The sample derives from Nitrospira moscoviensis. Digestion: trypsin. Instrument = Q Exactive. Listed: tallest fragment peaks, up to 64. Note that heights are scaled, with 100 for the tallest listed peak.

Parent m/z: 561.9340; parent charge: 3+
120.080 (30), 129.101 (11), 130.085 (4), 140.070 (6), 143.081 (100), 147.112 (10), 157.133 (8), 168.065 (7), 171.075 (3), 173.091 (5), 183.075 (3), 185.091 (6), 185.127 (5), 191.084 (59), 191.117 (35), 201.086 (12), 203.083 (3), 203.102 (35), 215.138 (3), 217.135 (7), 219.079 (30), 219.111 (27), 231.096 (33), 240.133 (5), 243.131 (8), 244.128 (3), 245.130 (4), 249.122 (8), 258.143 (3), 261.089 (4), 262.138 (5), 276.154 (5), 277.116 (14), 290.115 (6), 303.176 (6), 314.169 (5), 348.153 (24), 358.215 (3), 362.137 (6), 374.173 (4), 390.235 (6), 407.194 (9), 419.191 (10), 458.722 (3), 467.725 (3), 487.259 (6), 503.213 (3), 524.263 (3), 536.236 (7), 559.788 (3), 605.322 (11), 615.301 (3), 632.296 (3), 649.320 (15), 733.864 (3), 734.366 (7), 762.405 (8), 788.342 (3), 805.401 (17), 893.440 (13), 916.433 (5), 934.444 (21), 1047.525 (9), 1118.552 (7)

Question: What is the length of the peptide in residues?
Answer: Residues: 15.

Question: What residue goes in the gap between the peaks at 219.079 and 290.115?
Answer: The distance between the peaks is 71.036, which fits the residue mass of alanine (A), 71.037.

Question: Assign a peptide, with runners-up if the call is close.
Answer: SMAFEAIEAESQKDK
Certainty: very strong, 99%

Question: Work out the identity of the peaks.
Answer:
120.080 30 F immonium
129.101 11 y1-H2O
130.085 4 y1-NH3
140.070 6 unassigned
143.081 100 unassigned
147.112 10 y1
157.133 8 unassigned
168.065 7 unassigned
171.075 3 unassigned
173.091 5 unassigned
183.075 3 unassigned
185.091 6 unassigned
185.127 5 unassigned
191.084 59 a2
191.117 35 unassigned
201.086 12 unassigned
203.083 3 unassigned
203.102 35 unassigned
215.138 3 unassigned
217.135 7 unassigned
219.079 30 b2
219.111 27 unassigned
231.096 33 unassigned
240.133 5 unassigned
243.131 8 unassigned
244.128 3 y2-H2O
245.130 4 unassigned
249.122 8 unassigned
258.143 3 unassigned
261.089 4 unassigned
262.138 5 y2
276.154 5 unassigned
277.116 14 unassigned
290.115 6 b3
303.176 6 unassigned
314.169 5 internal EAI
348.153 24 internal AFE
358.215 3 unassigned
362.137 6 unassigned
374.173 4 unassigned
390.235 6 y3
407.194 9 unassigned
419.191 10 internal AFEA
458.722 3 y8-H2O²⁺
467.725 3 y8²⁺
487.259 6 unassigned
503.213 3 unassigned
524.263 3 y9²⁺
536.236 7 unassigned
559.788 3 y10²⁺
605.322 11 y5
615.301 3 y11-H2O²⁺
632.296 3 unassigned
649.320 15 unassigned
733.864 3 unassigned
734.366 7 y6
762.405 8 unassigned
788.342 3 unassigned
805.401 17 y7
893.440 13 unassigned
916.433 5 y8-H2O
934.444 21 y8
1047.525 9 y9
1118.552 7 y10
Likely co-fragmented peptide: TEMILEMEK (2+, m/z 562.27): b2 231.096, y2 276.154, b3 362.137, y3 407.194, y4 536.236, y5 649.320, y6 762.405, y7 893.440